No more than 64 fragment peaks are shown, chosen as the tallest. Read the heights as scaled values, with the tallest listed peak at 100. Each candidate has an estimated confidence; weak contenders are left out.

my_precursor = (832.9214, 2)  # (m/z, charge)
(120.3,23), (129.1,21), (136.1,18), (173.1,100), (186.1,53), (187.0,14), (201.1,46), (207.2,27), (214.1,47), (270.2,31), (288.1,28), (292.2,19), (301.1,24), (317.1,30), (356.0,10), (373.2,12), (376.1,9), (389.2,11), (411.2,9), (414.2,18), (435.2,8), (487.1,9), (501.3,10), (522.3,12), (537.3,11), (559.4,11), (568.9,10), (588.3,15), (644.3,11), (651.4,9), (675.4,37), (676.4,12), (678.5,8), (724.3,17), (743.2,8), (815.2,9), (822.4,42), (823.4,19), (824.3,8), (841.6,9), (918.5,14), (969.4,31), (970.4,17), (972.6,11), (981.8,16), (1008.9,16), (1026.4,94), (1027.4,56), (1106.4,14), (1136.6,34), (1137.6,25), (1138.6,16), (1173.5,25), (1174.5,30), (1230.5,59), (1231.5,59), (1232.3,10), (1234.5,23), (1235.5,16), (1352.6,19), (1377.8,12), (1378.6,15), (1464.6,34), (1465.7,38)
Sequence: TVSFGFGFFSSSLGPK
Match confidence: very high, 99%
Other possibilities: none found
Modifications: none; Error: +2.2 ppm; Stretches of unproven order: T1-V2, G14-K16
Fragment ions:
y3 301.1
y4 414.2
y5 501.3
y6 588.3
y7 675.4
y8 822.4
y9 969.4
y10 1026.4
y11 1173.5
y12 1230.5
y14 1464.6
b2 201.1
b3 288.1
b4 435.2
y1-H2O 129.1
b3-H2O 270.2
a2 173.1
y7 iso1 676.4
y8 iso1 823.4
y9 iso1 970.4
y10 iso1 1027.4
y14 iso1 1465.7

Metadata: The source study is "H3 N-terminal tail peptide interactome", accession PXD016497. Source species: Xenopus laevis. Experimental condition: material: egg extract; extract: biotinylated H3.3 N-terminal tail peptide pull-down, streptavidin beads. Enzyme used for proteolysis: trypsin. Recorded with HCD fragmentation (instrument: Orbitrap Fusion). MS2 resolution: low (0.5 m/z tolerance).